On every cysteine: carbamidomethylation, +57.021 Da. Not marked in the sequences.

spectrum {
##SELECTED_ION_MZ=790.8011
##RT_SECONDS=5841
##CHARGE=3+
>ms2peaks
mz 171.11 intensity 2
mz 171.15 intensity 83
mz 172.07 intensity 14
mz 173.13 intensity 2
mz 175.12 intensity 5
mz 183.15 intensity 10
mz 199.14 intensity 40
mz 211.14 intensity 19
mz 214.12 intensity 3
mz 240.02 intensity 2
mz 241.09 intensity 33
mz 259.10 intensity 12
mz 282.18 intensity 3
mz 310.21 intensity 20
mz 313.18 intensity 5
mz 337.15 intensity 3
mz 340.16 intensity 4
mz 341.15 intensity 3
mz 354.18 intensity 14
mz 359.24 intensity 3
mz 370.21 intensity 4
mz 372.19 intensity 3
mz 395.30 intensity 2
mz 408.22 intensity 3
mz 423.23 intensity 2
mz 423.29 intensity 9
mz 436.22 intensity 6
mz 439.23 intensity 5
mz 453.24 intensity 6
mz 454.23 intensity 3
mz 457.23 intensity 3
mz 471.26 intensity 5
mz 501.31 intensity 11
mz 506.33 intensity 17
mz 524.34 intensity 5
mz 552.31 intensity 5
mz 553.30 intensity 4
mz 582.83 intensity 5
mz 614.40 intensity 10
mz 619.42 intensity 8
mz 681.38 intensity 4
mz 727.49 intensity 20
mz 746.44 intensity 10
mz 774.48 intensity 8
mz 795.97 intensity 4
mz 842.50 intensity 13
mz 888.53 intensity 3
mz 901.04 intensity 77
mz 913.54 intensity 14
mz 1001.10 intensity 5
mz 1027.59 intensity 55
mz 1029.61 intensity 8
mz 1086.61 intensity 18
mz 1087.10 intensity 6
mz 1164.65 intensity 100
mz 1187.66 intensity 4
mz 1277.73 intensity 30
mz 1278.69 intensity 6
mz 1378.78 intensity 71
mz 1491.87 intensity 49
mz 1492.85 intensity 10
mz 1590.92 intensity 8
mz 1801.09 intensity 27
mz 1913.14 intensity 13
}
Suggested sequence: VVNGSLPLVLTIHNADIIAAALR (99%)
Mods: none; Formula: C107H184N30O30; Calculated mass: 2369.3795 Da; Mass error: +0.8 ppm; Share of listed intensity explained: 86%; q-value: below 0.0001; From protein: Amidohydrolase-related domain-containing protein (SMACR_09539, A0A8S9A0V4); Protein's organism: Sordaria macrospora; Order taken from the database: P7-L8, A21-L22
Fragment matches: 175.12 [y1 +R] | 359.24 [y3 +AL] | 501.31 [y5 +AA] | 614.40 [y6 +I] | 727.49 [y7 +I] | 842.50 [y8 +D] | 913.54 [y9 +A] | 1027.59 [y10 +N] | 1164.65 [y11 +H] | 582.83 [y11++] | 1277.73 [y12 +I] | 1378.78 [y13 +T] | 1491.87 [y14 +L] | 746.44 [y14++] | 1590.92 [y15 +V] | 795.97 [y15++] | 1801.09 [y17 +PL] | 901.04 [y17++] | 1001.10 [y19++ +SL] | 1029.61 [y20++ +G] | 1086.61 [y21++ +N] | 199.14 [b2 +VV] | 313.18 [b3 +N] | 370.21 [b4 +G] | 457.23 [b5 +S] | 681.38 [y13-NH3++] | 439.23 [b5-H2O] | 552.31 [b6-H2O] | 553.30 [b6-NH3] | 171.15 [a2] | 172.07 [NG internal] | 183.15 [LP-CO internal] | 211.14 [LP internal] | 214.12 [VN internal] | 241.09 [NGS-H2O internal] | 259.10 [NGS internal] | 310.21 [PLV internal] | 372.19 [NGSL internal] | 423.29 [LPLV internal] | 524.34 [PLVLT internal]

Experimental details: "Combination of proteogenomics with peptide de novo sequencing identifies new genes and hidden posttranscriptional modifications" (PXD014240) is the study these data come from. Material from Sordaria macrospora was analysed. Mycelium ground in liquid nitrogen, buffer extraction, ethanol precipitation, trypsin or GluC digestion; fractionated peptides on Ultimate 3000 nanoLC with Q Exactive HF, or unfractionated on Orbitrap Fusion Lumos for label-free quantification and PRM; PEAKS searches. Experimental condition: strain: R19027 (wild type); genotype: wild type; genome: PRJNA391581; material: mycelium; time: 7 days; medium: BMM liquid medium; method: trypsin digestion, pH 8. The peptides result from digestion with trypsin.